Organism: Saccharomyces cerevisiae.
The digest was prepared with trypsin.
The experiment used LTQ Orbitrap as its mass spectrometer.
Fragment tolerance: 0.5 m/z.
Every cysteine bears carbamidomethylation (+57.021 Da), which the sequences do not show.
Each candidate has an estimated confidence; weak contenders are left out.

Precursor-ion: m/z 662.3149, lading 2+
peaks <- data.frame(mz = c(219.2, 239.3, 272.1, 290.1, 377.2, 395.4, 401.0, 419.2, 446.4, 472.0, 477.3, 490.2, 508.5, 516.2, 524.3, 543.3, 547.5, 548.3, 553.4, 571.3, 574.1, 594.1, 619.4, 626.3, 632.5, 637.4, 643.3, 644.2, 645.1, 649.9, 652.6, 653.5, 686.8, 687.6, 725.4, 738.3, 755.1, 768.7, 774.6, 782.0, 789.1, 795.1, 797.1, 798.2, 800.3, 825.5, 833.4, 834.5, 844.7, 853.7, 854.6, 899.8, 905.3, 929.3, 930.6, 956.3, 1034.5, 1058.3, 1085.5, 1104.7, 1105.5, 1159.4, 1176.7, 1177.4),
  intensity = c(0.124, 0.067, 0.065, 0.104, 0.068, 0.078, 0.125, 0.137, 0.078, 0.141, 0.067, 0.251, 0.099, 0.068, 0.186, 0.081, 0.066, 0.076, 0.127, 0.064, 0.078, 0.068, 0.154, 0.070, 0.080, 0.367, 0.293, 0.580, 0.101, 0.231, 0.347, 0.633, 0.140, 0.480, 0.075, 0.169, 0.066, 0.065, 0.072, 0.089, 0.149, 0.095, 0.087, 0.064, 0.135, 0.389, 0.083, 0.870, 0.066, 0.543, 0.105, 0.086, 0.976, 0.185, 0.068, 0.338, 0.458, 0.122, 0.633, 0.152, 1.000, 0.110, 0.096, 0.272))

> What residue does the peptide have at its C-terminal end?
Lysine, symbol K.

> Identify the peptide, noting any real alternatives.
SMAEAFYEELK[+6.0201] (99%)

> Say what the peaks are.
- 219.2: b2
- 272.1: b3-H2O
- 290.1: b3
- 377.2: y3-H2O
- 395.4: y3
- 401.0: b4-H2O
- 419.2: b4
- 490.2: b5
- 524.3: y4
- 553.4: y9(2+)
- 637.4: b6
- 653.5: precursor-H2O(2+)
- 687.6: y5
- 800.3: b7
- 834.5: y6
- 905.3: y7
- 929.3: b8
- 1034.5: y8
- 1058.3: b9
- 1105.5: y9

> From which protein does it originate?
FACT complex subunit POB3 (POB3, Q04636), residues 219 to 229.

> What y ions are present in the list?
y3, y4, y5, y6, y7, y8 and y9.

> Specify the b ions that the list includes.
b2, b3, b4, b5, b6, b7, b8 and b9.